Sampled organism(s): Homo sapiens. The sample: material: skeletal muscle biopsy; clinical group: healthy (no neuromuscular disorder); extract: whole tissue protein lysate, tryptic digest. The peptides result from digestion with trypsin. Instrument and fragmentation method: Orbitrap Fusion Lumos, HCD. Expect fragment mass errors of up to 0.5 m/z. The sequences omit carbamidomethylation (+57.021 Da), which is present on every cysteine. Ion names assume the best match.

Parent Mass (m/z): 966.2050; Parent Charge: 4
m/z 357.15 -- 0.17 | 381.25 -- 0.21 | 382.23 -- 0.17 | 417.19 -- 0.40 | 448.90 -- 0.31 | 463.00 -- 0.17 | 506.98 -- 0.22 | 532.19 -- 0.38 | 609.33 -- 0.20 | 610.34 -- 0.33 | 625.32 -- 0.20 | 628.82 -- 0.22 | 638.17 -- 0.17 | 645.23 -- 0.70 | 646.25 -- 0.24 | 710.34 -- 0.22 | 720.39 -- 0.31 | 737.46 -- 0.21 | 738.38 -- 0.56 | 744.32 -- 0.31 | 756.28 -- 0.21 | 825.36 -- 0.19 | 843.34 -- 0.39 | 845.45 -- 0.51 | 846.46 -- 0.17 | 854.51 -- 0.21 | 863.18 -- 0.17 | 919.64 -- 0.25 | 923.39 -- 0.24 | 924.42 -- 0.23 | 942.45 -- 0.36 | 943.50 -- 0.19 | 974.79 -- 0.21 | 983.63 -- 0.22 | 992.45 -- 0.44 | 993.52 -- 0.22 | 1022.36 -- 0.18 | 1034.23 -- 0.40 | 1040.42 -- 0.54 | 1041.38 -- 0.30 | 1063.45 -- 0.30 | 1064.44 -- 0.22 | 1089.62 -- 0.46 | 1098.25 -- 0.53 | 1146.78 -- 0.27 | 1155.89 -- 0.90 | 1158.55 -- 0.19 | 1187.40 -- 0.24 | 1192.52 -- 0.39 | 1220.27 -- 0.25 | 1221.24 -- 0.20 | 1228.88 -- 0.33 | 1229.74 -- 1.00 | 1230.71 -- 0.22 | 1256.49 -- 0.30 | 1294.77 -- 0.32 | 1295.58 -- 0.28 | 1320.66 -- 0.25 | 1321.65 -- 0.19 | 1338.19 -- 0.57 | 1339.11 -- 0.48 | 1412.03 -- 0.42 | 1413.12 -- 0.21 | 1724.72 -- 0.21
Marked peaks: 417.19 [y3 +QNR], 532.19 [y4 +D], 645.23 [y5 +I], 744.32 [y6 +V], 845.45 [y7 +T], 992.45 [y8 +F], 1063.45 [y9 +A], 1192.52 [y10 +E], 1320.66 [y11 +K], 1724.72 [y14 +QEF], 919.64 [y15++ +I], 983.63 [y16++ +Q], 1034.23 [y17++ +T], 1098.25 [y18++ +Q], 1155.89 [y19++ +D], 1228.88 [y20++ +F], 1294.77 [y21++ +M], 1338.19 [y22++ +S], 1412.03 [y23++ +F], 357.15 [b3 +RTV], 1040.42 [b10], 1187.40 [b11 +F], 1220.27 [y20-H2O++], 756.28 [b8-H3PO4], 843.34 [b9-H3PO4], 923.39 [b9-H2O], 1022.36 [b10-H2O], 1256.49 [b12-H2O], 646.25 [y5 M+1], 846.46 [y7 M+1], 993.52 [y8 M+1], 1041.38 [b10 M+1], 1064.44 [y9 M+1], 1321.65 [y11 M+1]
Call: RTVEGGS[+79.9663]SSVFSMFDQTQIQEFKEAFTVIDQNR (prob. 0.50) or RTVEGGSS[+79.9663]SVFSMFDQTQIQEFKEAFTVIDQNR (prob. 0.20) or RT[+79.9663]VEGGSSSVFSMFDQTQIQEFKEAFTVIDQNR (prob. 0.20)
Too few site-determining ions to place the modification firmly.
Protein match: Myosin regulatory light chain 11 (MYL11, Q96A32)
Taxon: Homo sapiens
Precursor neutral mass: 3860.791 Da